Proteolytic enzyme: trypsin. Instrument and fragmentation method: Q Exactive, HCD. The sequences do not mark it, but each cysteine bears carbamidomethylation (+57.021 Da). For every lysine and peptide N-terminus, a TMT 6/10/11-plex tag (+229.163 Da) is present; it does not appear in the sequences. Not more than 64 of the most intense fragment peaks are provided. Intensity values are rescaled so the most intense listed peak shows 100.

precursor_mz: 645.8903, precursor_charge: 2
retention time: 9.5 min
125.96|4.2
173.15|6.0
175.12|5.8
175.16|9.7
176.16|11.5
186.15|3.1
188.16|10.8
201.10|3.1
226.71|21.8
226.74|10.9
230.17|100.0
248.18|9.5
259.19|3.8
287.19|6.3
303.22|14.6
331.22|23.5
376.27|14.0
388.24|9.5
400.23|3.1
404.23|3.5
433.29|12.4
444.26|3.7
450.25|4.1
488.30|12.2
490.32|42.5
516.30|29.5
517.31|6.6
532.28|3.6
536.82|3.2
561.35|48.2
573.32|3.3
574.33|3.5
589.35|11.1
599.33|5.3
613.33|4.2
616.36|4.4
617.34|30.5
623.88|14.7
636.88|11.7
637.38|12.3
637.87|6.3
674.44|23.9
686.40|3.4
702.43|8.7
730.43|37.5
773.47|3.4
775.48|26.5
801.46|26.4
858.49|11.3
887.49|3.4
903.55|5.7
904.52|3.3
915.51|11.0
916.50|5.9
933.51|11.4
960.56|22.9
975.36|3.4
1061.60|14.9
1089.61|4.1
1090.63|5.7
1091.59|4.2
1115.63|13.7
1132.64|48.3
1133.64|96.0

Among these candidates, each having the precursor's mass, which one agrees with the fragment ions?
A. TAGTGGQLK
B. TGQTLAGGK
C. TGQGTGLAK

B, TGQTLAGGK. Series b and y, matched ions: 6 for A, 15 for B and 9 for C.

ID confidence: very high
Ions assigned: tag ion (230.17), y4 (561.35), y3 (490.32), b5 (730.43), b4 (617.34), b3 (516.30), y6 (775.48), b6 (801.46), y5 (674.44), b1 (331.22), y8 (960.56), a1 (303.22), y1 (376.27), y2 (433.29), parent-NH3++ (637.38), a3 (488.30), parent-H2O++ (636.88), b7 (858.49), a4 (589.35), b8 (915.51), b2 (388.24), a5 (702.43), b3 M+1 (517.31), parent-NH3++ M+1 (637.87), b8 M+1 (916.50), b4-H2O (599.33), a6 (773.47)